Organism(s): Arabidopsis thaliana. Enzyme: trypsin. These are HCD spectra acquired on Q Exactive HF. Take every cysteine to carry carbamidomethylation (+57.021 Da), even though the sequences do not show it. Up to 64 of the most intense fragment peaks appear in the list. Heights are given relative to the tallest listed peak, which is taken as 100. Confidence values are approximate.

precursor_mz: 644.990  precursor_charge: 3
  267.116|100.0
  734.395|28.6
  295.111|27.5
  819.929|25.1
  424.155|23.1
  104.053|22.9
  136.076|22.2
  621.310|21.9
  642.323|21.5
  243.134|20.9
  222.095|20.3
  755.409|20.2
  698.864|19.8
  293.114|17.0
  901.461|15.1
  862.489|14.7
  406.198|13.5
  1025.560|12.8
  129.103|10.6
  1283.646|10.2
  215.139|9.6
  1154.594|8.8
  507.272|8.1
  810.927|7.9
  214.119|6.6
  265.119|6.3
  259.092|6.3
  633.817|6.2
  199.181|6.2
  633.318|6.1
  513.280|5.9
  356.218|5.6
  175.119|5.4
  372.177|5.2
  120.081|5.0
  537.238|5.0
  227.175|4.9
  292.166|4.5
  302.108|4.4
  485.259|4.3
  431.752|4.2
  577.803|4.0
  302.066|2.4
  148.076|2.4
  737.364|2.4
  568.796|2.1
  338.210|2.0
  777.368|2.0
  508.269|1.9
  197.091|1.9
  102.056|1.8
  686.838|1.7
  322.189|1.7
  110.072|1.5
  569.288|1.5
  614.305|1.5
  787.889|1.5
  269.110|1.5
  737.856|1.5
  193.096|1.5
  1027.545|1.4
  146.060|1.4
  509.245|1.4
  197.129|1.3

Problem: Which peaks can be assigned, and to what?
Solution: 102.06 -> imm(E), 104.05 -> imm(M), 120.08 -> imm(F), 136.08 -> imm(Y), 175.12 -> y1, 199.18 -> int. LI-CO, 215.14 -> int. EL-CO, 227.18 -> int. LI, 243.13 -> int. EL, 259.09 -> int. EE, 265.12 -> int. YE-CO, 267.12 -> a2, 292.17 -> int. YK, 293.11 -> int. YE, 295.11 -> b2, 322.19 -> y2, 338.21 -> int. ELI-H2O, 356.22 -> int. ELI, 372.18 -> int. IEE, 406.20 -> int. YEL, 424.16 -> b3, 431.75 -> y7^2, 485.26 -> int. ELIE, 507.27 -> y4, 509.25 -> a4, 513.28 -> y8^2, 537.24 -> b4, 568.80 -> y9-H2O^2, 569.29 -> y9-NH3^2, 577.80 -> y9^2, 621.31 -> y5, 633.32 -> y10-H2O^2, 633.82 -> y10-H2O^2 13C, 642.32 -> y10^2, 698.86 -> y11^2, 734.40 -> y6, 755.41 -> y12^2, 810.93 -> y13-H2O^2, 819.93 -> y13^2, 862.49 -> y7, 901.46 -> y14^2, 1025.56 -> y8, 1154.59 -> y9, 1283.65 -> y10

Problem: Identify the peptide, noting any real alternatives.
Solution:
- MYELIEEYKLNGQFR - high

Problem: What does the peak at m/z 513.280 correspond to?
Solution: m/z: 513.280 | Ion: y8^2 | Description: the last 8 residues (YKLNGQFR), charge 2+

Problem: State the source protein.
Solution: Sucrose synthase 4 (SUS4, Q9LXL5), residues 629 to 643 (other genes whose proteins hold it: 4).

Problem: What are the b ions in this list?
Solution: b2, b3 and b4.

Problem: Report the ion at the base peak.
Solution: The peak at m/z 267.116 comes from a2, that is, the first 2 residues (MY), charge 1+, minus CO.